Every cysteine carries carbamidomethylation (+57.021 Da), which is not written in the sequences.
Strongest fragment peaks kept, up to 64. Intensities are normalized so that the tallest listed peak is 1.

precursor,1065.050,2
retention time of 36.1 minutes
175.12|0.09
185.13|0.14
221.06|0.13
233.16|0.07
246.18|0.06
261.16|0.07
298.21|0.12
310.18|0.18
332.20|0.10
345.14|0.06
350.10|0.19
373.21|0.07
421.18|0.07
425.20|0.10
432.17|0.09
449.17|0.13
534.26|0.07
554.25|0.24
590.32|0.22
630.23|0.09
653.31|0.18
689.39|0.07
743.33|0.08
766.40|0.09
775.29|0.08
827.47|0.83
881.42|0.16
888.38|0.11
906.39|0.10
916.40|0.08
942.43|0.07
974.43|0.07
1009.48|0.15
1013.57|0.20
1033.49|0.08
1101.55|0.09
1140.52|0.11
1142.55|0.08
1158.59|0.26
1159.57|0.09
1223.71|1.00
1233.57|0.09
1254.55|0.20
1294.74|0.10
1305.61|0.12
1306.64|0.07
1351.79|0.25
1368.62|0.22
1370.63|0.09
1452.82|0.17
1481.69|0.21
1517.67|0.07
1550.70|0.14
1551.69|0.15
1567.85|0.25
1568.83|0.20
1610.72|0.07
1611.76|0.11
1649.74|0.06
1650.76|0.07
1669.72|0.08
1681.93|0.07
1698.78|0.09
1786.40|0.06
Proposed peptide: GM(+31.99)EVIDTGAPISVPVGGATLGR
Reliability: 90%
Next best: nothing close
Formula: C90H153N25O32S
Intensity explained: 37%
Bond coverage: 10 of 21
Observed mass: 2128.085 Da
Stretches of unproven order: G1-M2, T7-G8, P10-I11, S12-V13, P14-G21
Annotation:
y13 1223.71
y9 827.47
y17 1567.85
y11 1013.57
b3 350.10
y16 1452.82
b4 449.17
b2 221.06
b9-H2O 888.38
y14 1294.74
b9 906.39
y1 175.12
a4 421.18
internal-DTGA 345.14

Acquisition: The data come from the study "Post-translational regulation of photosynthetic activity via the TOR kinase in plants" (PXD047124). The sample was obtained from Nicotiana benthamiana. Sample details: material: leaf; treatment: biotin labelling; time: 30 min; extract: streptavidin enrichment of biotinylated proteins. Digestion was done with trypsin. MS2 spectra: HCD, acquired on Q Exactive.